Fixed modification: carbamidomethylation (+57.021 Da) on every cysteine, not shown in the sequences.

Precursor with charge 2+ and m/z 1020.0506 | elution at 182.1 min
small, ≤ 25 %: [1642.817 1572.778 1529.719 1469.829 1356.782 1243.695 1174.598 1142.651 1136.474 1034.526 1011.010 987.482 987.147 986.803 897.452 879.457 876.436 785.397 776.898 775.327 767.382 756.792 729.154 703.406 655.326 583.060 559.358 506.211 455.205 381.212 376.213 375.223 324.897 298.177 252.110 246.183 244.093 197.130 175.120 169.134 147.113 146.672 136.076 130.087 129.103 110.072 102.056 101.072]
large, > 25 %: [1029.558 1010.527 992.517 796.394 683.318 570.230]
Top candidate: PGYHDIITIPTGATNIEVK - 99%
Molecular formula: C92H147N23O29
Calculated mass: 2038.0735 Da
Mass error: +6.4 ppm
Protein match: A disintegrin and metalloproteinase with thrombospondin motifs 1 (ADAMTS1, Q9UHI8)
Observed mass: 2038.087 Da
Ion assignments: 102.056 (imm E), 110.072 (imm H), 129.103 (y1-18), 130.087 (y1-17), 136.076 (imm Y), 147.113 (y1), 246.183 (y2), 375.223 (y3), 455.205 (b4), 570.230 (b5), 655.326 (a6), 683.318 (b6), 703.406 (y6), 767.382 (b15-18(2+)), 796.394 (b7), 897.452 (b8), 992.517 (b9-18), 1010.527 (b9), 1029.558 (y10), 1142.651 (y11), 1243.695 (y12), 1356.782 (y13)

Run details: This one is from Homo sapiens. Sample conditions: material: cell line; strain: TOV112D. enzyme=trypsin. Fragmentation method: HCD.